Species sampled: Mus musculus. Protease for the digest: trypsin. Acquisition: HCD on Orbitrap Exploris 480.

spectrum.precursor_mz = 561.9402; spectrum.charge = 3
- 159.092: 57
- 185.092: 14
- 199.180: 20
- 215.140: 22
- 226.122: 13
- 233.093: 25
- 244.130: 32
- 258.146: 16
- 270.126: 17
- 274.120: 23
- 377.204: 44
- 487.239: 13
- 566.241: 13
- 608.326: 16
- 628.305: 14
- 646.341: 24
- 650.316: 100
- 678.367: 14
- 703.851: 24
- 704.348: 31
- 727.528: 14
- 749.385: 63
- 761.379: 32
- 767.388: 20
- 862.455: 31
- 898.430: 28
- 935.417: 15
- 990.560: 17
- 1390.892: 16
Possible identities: {"YNDWDKIVSWTEK": "99%"}
Elemental formula: C78H110N18O24
Ion assignments: y3 377.20; y5 650.32; y6 749.39; y7 862.46; y8 990.56; y10(2+) 646.34; y11(2+) 703.85; b7 935.42; y2-18 258.15; internal DK 244.13; internal SW 274.12; Imm-W 159.09; y11(2+) 13C 704.35